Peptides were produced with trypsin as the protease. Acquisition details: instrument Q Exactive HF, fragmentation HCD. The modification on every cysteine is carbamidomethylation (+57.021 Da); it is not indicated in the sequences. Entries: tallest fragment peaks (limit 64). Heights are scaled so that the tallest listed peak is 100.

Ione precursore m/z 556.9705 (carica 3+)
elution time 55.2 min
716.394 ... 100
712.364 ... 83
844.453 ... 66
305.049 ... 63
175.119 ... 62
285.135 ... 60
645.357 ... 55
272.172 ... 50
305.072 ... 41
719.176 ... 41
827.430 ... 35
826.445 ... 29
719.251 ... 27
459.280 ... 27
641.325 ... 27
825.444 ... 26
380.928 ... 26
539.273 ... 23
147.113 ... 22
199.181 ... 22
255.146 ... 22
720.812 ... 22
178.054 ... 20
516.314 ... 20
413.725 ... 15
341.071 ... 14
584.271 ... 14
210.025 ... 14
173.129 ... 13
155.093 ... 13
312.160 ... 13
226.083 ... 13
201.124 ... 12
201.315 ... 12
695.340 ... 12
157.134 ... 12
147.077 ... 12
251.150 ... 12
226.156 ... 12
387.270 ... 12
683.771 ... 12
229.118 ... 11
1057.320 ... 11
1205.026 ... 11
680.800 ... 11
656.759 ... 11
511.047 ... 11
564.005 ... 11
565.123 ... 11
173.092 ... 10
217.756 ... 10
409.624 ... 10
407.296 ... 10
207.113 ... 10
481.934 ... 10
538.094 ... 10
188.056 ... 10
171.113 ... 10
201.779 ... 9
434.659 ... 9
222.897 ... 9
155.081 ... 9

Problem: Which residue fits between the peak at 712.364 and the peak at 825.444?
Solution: Between the peaks lies a gap of 113.080, matching leucine or isoleucine (L/I), for which the residue mass is 113.084.

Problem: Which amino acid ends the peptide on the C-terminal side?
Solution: Arginine (R)

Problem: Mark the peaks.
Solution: {"175.119": "y1 +R", "387.270": "y3 +VL", "516.314": "y4 +E", "645.357": "y5 +E", "716.394": "y6 +A", "844.453": "y7 +Q", "226.156": "b2 +KP", "641.325": "b6", "712.364": "b7 +A", "825.444": "b8 +L", "826.445": "y7-H2O", "827.430": "y7-NH3", "413.725": "y7-H2O++", "312.160": "b6-H2O++", "695.340": "b7-NH3", "155.081": "internal PG", "201.124": "internal EV-CO", "229.118": "internal EV", "584.271": "internal PGETQA"}

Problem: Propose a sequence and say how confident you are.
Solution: KPGETQALQAEEVLR, probability 99%

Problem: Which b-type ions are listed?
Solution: b2, b6, b7 and b8.

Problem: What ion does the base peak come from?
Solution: At m/z 716.394: y6, corresponding to the last 6 residues (AEEVLR), charge 1+.